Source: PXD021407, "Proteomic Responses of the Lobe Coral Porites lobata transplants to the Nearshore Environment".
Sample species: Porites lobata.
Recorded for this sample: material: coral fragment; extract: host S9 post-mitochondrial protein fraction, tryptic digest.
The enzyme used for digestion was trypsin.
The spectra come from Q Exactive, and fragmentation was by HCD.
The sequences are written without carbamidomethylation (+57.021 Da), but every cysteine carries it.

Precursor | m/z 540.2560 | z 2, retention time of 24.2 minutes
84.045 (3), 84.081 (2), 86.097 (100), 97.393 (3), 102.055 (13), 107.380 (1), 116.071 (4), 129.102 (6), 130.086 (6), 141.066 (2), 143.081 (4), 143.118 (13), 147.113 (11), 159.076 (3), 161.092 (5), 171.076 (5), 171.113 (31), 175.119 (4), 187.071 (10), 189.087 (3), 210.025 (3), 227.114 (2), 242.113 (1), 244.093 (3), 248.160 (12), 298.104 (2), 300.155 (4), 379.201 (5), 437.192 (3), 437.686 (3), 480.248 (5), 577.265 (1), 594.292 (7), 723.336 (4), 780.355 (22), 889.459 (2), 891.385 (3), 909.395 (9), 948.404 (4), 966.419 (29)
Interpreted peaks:
- 147.113: y1+ +K
- 248.160: y2+ +T
- 379.201: y3+ +M
- 480.248: y4+ +T
- 594.292: y5+ +N
- 723.336: y6+ +E
- 780.355: y7+ +G
- 909.395: y8+ +E
- 966.419: y9+ +G
- 171.113: b2+ +LG
- 300.155: b3+ +E
- 129.102: y1-H2O+
- 130.086: y1-NH3+
- 577.265: y5-NH3+
- 891.385: y8-H2O+
- 948.404: y9-H2O+
- 143.118: a2+
- 159.076: int(GE-CO)
- 187.071: int(GE)
- 244.093: int(EN)
- 84.045: immonium E-H2O
- 84.081: immonium K-NH3
- 86.097: immonium L/I
- 102.055: immonium E
Sequences that fit:
#1 LGEGENTMTK (confidence 0.99)
Monoisotopic mass: 1078.4965 Da
Error: +0.9 ppm
Bond coverage: 9 of 9
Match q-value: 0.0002
Neutral mass: 1078.497 Da